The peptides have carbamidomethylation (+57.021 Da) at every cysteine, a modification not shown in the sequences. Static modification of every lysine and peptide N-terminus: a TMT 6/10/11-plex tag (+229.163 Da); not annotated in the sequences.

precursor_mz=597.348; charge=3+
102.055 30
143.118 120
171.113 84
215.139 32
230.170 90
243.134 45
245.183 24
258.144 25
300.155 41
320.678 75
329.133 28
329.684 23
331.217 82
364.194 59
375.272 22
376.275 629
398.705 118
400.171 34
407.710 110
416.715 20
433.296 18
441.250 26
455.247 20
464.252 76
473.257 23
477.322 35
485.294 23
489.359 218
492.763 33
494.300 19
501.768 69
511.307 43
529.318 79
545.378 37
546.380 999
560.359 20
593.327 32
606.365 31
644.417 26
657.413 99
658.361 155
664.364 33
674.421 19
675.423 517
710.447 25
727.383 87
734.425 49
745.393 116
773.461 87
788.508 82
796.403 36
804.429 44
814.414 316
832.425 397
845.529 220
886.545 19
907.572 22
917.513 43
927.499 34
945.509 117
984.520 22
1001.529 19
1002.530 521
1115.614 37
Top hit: TPTESSLGLEGLK (99%)
Modified residues: only the fixed ones
Molecular formula: C73[13C]8H138N16[15N]2O26
Backbone bonds with an ion: 11 of 12
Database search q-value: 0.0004
Source protein: Ornithine carbamoyltransferase, mitochondrial (CTHT_0008700, G0S045)
Protein positions: 186-198
Identified fragments: y(1) = 376.275, y(2) = 489.359, y(2)^2 = 245.183, y(3) = 546.380, y(4) = 675.423, y(5) = 788.508, y(6) = 845.529, b(1) = 331.217, b(3) = 529.318, b(4) = 658.361, b(5) = 745.393, b(6) = 832.425, b(7) = 945.509, b(8) = 1002.530, b(9) = 1115.614, y(4)-H2O = 657.413, b(3)-H2O = 511.307, b(5)-H2O = 727.383, b(6)-H2O = 814.414, b(7)-H2O = 927.499, b(8)-H2O = 984.520, a(6) = 804.429, a(7) = 917.513, LG-CO internal = 143.118, LG internal = 171.113, LE-CO internal = 215.139, LE internal = 243.134, SLG internal = 258.144, GLE internal = 300.155, immonium E = 102.055, cleaved tag = 230.170
Another precursor seems to contribute: ITSIEITAGAETK (3+, m/z 598.02): y(2) = 477.322, y(3) = 606.365, b(4) = 644.417, y(5) = 734.425, b(5) = 773.461, b(6) = 886.545

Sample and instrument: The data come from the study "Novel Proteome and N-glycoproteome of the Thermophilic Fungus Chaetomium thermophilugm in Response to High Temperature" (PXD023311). Species sampled: Thermochaetoides thermophila. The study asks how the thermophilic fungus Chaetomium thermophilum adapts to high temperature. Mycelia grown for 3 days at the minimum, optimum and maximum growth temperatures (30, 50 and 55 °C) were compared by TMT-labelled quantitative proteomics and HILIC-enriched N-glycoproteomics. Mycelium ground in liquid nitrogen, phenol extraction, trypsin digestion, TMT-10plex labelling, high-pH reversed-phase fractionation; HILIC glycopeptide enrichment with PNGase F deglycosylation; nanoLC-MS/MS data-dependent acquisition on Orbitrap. Sample conditions: strain: CGMCC 3.17990; material: mycelium; medium: CCM medium; time: 3 days growth; temperature: 30, 50 and 55 °C mixed in one TMT set; fraction: 2. Digestion was done with trypsin. Precursors were fragmented using HCD; instrument: Q Exactive Plus.